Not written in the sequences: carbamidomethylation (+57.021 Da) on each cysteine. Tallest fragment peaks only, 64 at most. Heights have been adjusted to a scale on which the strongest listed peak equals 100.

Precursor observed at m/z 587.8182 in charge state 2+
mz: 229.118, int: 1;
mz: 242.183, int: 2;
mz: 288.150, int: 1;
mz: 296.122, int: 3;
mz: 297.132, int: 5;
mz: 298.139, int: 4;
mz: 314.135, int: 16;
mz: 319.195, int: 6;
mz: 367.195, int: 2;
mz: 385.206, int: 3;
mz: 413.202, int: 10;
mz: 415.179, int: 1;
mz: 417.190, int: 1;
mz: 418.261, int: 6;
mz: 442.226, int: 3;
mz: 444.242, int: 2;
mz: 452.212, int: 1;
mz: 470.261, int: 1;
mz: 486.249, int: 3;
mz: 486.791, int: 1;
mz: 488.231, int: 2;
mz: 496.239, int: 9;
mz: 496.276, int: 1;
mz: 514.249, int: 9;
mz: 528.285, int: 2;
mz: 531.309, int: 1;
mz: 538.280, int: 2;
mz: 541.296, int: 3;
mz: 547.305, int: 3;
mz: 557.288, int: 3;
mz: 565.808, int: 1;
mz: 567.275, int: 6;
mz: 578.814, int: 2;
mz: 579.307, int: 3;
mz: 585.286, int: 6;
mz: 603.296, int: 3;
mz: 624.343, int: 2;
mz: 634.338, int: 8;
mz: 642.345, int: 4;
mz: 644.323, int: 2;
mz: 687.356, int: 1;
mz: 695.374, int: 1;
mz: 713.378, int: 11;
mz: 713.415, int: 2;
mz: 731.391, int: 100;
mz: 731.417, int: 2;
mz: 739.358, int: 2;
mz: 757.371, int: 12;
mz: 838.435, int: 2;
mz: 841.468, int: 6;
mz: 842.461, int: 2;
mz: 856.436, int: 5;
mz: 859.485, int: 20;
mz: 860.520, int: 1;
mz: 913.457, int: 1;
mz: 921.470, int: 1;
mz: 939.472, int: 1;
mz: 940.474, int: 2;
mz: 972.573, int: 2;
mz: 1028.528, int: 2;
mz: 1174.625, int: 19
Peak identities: [(731.391, "y7"), (859.485, "y8"), (1174.625, "prec"), (314.135, "internal PSE"), (757.371, "b7"), (713.378, "y7-H2O"), (413.202, "internal PSEV"), (514.249, "internal PSEVT"), (634.338, "y6"), (585.286, "internal PSEVTA"), (319.195, "y3"), (841.468, "y8-H2O"), (418.261, "y4"), (856.436, "b8"), (298.139, "b3-H2O"), (547.305, "y5"), (296.122, "internal PSE-H2O"), (579.307, "prec-NH3^2"), (541.296, "b5"), (442.226, "internal KPSE"), (842.461, "y8-NH3"), (972.573, "y9"), (739.358, "b7-H2O"), (242.183, "internal LK"), (444.242, "b4"), (838.435, "b8-H2O"), (940.474, "b9-NH3"), (1028.528, "b10"), (578.814, "prec-H2O^2"), (486.791, "y9^2"), (939.472, "b9-H2O"), (229.118, "internal EV"), (288.150, "a3")]
Suggested sequence: DSLKPSEVTAK
Confidence in the match: almost certain, 99%
Precursor error: -1.9 ppm
Bond coverage: 8 of 10
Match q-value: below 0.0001
From protein: Complement C5-like (LOC113080102, A0A6P6NJ04)
Observed mass: 1173.622 Da
Order not fixed by the main ion series: D1-S2, T9-A10

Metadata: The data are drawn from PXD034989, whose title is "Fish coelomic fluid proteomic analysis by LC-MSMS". The protein sample was treated with trypsin for digestion. The mass spectrometer used for acquisition was timsTOF Pro.